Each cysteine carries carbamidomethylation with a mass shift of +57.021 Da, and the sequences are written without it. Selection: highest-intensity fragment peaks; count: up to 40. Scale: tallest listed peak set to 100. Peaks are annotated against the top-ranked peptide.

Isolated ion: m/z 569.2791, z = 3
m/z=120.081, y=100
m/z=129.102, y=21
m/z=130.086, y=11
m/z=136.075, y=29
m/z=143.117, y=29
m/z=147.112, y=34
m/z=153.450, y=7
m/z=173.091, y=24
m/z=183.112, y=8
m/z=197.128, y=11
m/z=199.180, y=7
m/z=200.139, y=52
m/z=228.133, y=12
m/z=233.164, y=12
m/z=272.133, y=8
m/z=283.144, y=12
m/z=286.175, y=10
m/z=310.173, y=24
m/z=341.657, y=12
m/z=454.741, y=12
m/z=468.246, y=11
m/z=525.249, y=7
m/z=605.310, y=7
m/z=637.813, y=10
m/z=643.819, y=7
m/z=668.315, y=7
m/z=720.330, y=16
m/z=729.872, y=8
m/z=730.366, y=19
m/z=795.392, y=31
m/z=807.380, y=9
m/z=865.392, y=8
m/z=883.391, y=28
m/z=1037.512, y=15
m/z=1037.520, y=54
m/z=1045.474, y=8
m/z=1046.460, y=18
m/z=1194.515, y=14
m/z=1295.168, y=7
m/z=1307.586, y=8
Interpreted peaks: 147.112 y1 +K, 468.246 y4 +SFS, 605.310 y5 +H, 720.330 y6 +D, 883.391 y7 +Y, 1046.460 y8 +Y, 228.133 b2 +NL, 129.102 y1-H2O, 130.086 y1-NH3, 865.392 y7-H2O, 1307.586 b11-H2O, 200.139 a2, 173.091 int TA, 286.175 int LTA, 120.081 Imm-F, 136.075 Imm-Y
Best candidate: NLTAIFYYDHSFSK - confident, 99%
PTMs: none
Elemental formula: C81H112N18O23
Calculated monoisotopic mass: 1704.8148 Da
Precursor error: +0.4 ppm
Intensity explained: 54%
Cleavages seen: 7 of 13
Precursor neutral mass: 1704.815 Da
Stretches of unproven order: N1-L2, T3-F6, S11-S13

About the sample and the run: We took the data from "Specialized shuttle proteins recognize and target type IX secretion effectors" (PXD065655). The biological material was derived from Flavobacterium johnsoniae. Recorded for this sample: strain: CJ1827 (streptomycin-resistant derivative of ATCC 17061); material: cell lysate; medium: Casitone Yeast Extract (CYE); extract: anti-GFP co-immunoprecipitation after DSSO cross-linking. Peptides were produced with trypsin as the protease. Instrument = Q Exactive Plus. Processing: isotope clusters collapsed and converted to charge 1; other peaks left as measured.